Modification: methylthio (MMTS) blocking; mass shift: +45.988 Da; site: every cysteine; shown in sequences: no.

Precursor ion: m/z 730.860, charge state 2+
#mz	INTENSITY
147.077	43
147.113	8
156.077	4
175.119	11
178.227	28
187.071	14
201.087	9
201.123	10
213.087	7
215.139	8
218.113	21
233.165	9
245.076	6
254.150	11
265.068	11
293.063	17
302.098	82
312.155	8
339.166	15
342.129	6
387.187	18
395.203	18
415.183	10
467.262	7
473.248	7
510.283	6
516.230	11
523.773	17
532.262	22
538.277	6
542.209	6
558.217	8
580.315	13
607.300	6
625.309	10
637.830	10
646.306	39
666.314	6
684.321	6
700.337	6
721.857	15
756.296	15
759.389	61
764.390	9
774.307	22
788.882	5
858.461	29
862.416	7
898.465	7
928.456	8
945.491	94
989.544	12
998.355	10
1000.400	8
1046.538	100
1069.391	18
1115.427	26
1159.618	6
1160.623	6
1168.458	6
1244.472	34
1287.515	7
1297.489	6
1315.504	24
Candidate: ADDLTSVINHGYR
Estimated probability: 0.99
Mods: none | Chemical formula: C62H97N19O22 | Calculated monoisotopic mass: 1459.7056 Da | Explained intensity: 55% | Cleavages seen: 10 of 12 | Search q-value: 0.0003 | Cleavage: one end was not made by the enzyme | Residues the ladder does not order: A1-D2, G11-Y12
Fragment matches: 175.12 = y1, 187.07 = b2, 215.14 = internal LT, 302.10 = b3, 387.19 = a4, 395.20 = y3, 415.18 = b4, 473.25 = y8²⁺, 516.23 = b5, 523.77 = y9²⁺, 532.26 = y4, 580.32 = y10²⁺, 637.83 = y11²⁺, 646.31 = y5, 684.32 = b7-H2O, 721.86 = parent-H2O²⁺, 759.39 = y6, 858.46 = y7, 928.46 = y8-NH3, 945.49 = y8, 1046.54 = y9, 1159.62 = y10, 1160.62 = y10 isotope

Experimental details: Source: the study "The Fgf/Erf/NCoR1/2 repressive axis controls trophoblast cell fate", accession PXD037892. The sample is from Mus musculus. Experimental condition: strain: TSGFP trophoblast stem cell line; material: trophoblast stem cells; genotype: Tbl1x-3xFlag overexpression; treatment: PD0325901; dose: 3 µM; extract: anti-FLAG co-immunoprecipitation of nuclear extract, on-bead digest; method: Orbitrap Fusion Lumos. Proteins were proteolysed with trypsin. These are HCD spectra.